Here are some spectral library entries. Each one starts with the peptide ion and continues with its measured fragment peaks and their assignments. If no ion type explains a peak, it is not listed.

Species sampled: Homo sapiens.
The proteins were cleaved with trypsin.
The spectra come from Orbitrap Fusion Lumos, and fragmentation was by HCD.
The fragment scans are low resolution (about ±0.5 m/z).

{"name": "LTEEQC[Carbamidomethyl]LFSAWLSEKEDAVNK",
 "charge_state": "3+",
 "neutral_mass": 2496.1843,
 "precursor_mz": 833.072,
 "ions": [[159.07,576,"immonium W"],[187.12,999,"a2"],[197.15,694,"b2-H2O"],[215.09,611,"b2"],[261.10,687,"y2"],[342.23,284,"y3-H2O"],[344.13,253,"b3"],[360.20,558,"y3"],[431.19,383,"y4"],[493.26,242,"y13+++"],[660.22,401,"y11++"],[675.35,282,"y6"],[739.15,549,"y13++"],[783.49,239,"b13++"],[803.43,360,"y7"],[812.56,673,"y14++"],[869.18,479,"y15++"],[932.42,266,"y8"],[949.19,799,"y16++"],[1013.19,421,"y17++"],[1019.50,703,"y9"],[1077.87,557,"y18++"],[1132.60,683,"y10"],[1133.62,405,"y10 isotope"],[1192.77,365,"y20++"],[1318.67,445,"y11"],[1319.66,355,"y11 isotope"],[1476.67,429,"y13"],[1477.72,305,"y13 isotope"]]}
Match probability: 99%